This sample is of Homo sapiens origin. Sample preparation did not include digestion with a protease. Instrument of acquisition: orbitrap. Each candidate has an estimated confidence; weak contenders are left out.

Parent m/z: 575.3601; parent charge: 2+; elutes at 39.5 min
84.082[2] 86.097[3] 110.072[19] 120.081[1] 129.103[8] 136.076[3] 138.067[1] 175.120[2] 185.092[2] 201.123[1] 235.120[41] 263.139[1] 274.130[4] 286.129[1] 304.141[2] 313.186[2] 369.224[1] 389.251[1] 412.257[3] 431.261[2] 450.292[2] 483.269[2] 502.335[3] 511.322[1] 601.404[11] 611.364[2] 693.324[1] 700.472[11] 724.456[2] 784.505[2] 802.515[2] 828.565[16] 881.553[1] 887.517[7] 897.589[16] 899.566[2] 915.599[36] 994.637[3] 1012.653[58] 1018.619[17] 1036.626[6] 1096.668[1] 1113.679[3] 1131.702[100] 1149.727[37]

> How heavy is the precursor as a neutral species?
1148.706 Da [(m/z − 1.00728) × 2].

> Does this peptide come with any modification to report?
No, none to report.

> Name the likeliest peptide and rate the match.
HPSKVVITRL, 99%

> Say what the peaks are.
389.251 y3, 502.335 y4, 601.404 y5, 700.472 y6, 828.565 y7, 915.599 y8, 1012.653 y9, 235.120 b2, 1018.619 b9, 897.589 y8-H2O, 994.637 y9-H2O, 304.141 b3-H2O, 185.092 internal-PS, 313.186 internal-PSK, 412.257 internal-PSKV, 511.322 internal-PSKVV, 84.082 imm K-NH3, 86.097 imm L/I, 110.072 imm H

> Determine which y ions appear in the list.
y3, y4, y5, y6, y7, y8 and y9.

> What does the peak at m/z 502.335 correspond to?
m/z 502.335, ion y4, the last 4 residues (ITRL), charge 1+.